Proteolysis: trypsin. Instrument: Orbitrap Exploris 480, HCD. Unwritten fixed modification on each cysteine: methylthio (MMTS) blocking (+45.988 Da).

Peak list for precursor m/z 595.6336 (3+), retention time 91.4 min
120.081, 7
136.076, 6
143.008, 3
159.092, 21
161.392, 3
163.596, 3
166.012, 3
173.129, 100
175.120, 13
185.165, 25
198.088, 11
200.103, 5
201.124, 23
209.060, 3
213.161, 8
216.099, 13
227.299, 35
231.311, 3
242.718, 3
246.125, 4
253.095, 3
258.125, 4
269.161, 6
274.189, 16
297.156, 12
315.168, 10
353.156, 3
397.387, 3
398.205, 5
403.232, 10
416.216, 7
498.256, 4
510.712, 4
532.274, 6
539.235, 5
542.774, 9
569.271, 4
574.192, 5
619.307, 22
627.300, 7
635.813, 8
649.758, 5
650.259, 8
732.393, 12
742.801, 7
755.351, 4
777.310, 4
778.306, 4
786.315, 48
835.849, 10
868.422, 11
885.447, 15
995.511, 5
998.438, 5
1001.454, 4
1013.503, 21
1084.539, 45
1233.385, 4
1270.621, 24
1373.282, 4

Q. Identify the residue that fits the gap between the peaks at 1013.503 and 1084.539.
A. Taking the difference yields 71.036, in agreement with alanine (A), residue mass 71.037.

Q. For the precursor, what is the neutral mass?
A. Result 1783.879 Da; calc: (m/z − 1.00728) × 3.

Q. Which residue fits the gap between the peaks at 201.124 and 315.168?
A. Between the peaks lies a gap of 114.044, matching asparagine (N), for which the residue mass is 114.043.

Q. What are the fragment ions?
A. 173.129 is a2; 1084.539 is y9; 1270.621 is y10; 201.124 is b2; 619.307 is y5; 1013.503 is y8; 159.092 is W immonium; 274.189 is y2; 885.447 is y7; 175.120 is y1; 216.099 is internal-NT; 732.393 is y6; 297.156 is b3-H2O; 868.422 is y7-NH3; 198.088 is internal-NT-H2O; 315.168 is b3; 403.232 is y3; 542.774 is y9^2; 635.813 is y10^2; 416.216 is b4; 627.300 is y10-NH3^2; 532.274 is y4; 539.235 is internal-WAQH(ox); 398.205 is b4-H2O; 200.103 is internal-AQ; 258.125 is y4-NH3^2; 498.256 is b5-NH3; 353.156 is internal-AQH(ox)

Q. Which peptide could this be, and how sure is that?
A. SLNTVWAQH(ox)LSEEVR [0.90]

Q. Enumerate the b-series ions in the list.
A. b2, b3 and b4.

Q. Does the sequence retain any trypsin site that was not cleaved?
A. No site was missed.

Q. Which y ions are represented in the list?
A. y1, y2, y3, y4, y5, y6, y7, y8, y9 and y10.

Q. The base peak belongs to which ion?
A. Peak at m/z 173.129, assigned a2: the first 2 residues (SL), charge 1+, minus CO.